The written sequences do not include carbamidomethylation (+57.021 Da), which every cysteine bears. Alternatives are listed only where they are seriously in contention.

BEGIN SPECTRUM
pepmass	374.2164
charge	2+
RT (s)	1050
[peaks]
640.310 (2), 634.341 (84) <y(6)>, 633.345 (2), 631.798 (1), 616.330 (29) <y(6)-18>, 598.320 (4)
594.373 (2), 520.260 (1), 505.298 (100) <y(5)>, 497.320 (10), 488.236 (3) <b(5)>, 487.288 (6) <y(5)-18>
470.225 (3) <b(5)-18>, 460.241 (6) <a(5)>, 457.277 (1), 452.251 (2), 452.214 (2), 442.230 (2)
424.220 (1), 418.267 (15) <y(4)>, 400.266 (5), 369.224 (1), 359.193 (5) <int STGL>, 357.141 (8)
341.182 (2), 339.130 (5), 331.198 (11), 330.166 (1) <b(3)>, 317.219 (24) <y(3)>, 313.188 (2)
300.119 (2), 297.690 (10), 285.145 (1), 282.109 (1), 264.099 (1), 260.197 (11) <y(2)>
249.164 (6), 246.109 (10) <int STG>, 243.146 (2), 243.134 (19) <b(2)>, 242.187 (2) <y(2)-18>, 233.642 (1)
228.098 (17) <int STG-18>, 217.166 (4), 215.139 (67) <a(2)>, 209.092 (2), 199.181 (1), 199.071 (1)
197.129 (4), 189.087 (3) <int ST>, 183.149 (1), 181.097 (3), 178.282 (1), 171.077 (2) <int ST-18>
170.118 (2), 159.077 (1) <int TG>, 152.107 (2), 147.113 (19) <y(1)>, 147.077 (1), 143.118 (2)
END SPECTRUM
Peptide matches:
1) LESTGLK (confidence 0.99)
Modified residues: none
Molecular formula: C32H58N8O12
Calculated monoisotopic mass: 746.4174 Da
Mass error: +1.1 ppm
Explained intensity: 79%
Cleavages seen: 6 of 6
From protein: Intron Large complex component GCFC2 (GCFC2, P16383)
Location: 514-520
Species: Homo sapiens
Observed mass: 746.418 Da

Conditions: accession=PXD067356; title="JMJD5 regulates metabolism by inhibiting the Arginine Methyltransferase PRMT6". Organisms in this study: Homo sapiens and Mus musculus. Sample conditions: genotype: JMJD5 wild type. Cleaved with trypsin. Instrument and fragmentation method: Orbitrap Fusion Lumos, HCD.